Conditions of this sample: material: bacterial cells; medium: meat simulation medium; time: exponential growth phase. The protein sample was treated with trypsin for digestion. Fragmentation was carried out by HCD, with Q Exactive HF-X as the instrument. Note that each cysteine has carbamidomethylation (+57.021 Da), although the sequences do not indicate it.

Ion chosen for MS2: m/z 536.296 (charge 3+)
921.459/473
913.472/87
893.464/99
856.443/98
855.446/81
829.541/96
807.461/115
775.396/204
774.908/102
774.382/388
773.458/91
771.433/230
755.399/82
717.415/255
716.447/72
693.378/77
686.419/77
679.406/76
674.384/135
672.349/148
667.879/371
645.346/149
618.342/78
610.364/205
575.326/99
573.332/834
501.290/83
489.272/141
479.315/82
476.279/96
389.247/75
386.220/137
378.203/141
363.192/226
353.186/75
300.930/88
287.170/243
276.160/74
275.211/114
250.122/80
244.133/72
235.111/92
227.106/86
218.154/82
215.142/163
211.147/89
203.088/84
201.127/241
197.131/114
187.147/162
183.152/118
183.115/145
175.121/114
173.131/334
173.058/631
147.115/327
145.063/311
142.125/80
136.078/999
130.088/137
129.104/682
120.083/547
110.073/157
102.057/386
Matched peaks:
y1	147.115
y2	276.160
y3	363.192
y4	476.279
y5	573.332
y5++	287.170
y6	686.419
b5	645.346
b6	774.382
b7	921.459
y1-H2O	129.104
y1-NH3	130.088
a7	893.464
imm E	102.057
imm F	120.083
imm Y	136.078
Top candidate: LRYPDEFIPLSEK
Reliability: 99%
Mods: none
Intensity explained: 46%
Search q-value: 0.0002
Measured neutral mass: 1605.866 Da
Order taken from the database: L1-D5